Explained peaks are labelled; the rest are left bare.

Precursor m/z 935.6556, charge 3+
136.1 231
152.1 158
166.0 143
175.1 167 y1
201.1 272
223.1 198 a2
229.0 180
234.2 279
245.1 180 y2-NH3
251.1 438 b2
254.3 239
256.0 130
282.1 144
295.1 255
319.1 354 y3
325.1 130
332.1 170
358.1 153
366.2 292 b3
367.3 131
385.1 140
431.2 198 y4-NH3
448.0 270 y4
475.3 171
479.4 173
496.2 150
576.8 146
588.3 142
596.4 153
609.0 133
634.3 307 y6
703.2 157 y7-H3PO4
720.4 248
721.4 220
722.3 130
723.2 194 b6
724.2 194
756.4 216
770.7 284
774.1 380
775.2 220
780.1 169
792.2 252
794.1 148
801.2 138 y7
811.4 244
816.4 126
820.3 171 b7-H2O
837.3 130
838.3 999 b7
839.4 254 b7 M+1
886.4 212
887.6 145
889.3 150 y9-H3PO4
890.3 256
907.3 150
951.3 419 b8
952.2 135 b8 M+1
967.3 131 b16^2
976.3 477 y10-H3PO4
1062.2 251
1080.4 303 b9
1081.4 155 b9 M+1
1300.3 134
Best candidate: IHDLEDDLEMS[Phospho]S[Phospho]DASDAS[Phospho]GEEGSR
Reliability: 50%
Runners-up: IHDLEDDLEMS[Phospho]S[Phospho]DAS[Phospho]DASGEEGSR 40%
These differ only in where the modification sits.
Protein: General transcription factor IIF subunit 1 (Gtf2f1, Q3THK3)
Protein positions: 207-230
Precursor neutral mass: 2803.945 Da

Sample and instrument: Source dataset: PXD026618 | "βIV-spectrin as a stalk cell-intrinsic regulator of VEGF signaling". Sample from Mus musculus. The sample: material: endothelial cells; extract: phosphopeptide enrichment, TiO2. Instrument of acquisition: Orbitrap Fusion Lumos. Fragment masses are of low resolution, good to about 0.5 m/z.